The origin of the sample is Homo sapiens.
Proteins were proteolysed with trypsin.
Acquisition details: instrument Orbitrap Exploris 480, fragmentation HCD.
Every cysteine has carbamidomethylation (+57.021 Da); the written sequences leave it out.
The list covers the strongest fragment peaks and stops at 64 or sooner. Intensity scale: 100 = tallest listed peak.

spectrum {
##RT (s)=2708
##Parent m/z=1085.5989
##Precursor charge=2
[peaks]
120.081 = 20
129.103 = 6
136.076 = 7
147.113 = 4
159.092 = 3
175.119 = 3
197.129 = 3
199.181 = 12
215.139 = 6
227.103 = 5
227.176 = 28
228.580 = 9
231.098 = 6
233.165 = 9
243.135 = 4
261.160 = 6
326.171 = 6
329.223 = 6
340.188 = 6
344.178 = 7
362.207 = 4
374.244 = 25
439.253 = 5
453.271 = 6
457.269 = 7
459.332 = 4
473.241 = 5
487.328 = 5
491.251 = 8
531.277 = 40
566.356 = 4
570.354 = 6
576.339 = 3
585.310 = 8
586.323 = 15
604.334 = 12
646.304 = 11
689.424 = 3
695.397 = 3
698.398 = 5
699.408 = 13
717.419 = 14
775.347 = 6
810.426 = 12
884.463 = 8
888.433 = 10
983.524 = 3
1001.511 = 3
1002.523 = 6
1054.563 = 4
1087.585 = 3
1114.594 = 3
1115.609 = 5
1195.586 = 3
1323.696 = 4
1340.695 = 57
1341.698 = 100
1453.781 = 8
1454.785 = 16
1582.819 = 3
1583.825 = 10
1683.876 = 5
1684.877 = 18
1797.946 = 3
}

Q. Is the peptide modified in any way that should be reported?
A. None.

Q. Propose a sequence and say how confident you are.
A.
1. LLFITEIPELILEDPSEAK 0.99

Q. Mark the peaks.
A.
mz,ion
120.081,immonium F
129.103,y1-H2O
147.113,y1
197.129,internal IT-H2O
199.181,a2
215.139,internal IT
227.103,internal PE
227.176,b2
231.098,internal TE
233.165,internal LF-CO
243.135,internal EI
261.160,internal LF
340.188,internal EIP
362.207,internal FIT
374.244,b3
453.271,internal IPEL
457.269,internal ITEI
459.332,a4
487.328,b4
491.251,internal FITE
531.277,y5
566.356,internal PELIL
646.304,y6
689.424,a6
695.397,internal PELILE
699.408,b6-H2O
717.419,b6
775.347,y7
888.433,y8
1001.511,y9
1114.594,y10
1340.695,y12
1453.781,y13
1582.819,y14
1683.876,y15

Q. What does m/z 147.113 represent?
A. m/z: 147.113 | Ion: y1 | Description: the last residue (K), charge 1+

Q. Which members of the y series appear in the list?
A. y1, y5, y6, y7, y8, y9, y10, y12, y13, y14 and y15.

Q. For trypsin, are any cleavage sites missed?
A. Missed cleavages: none.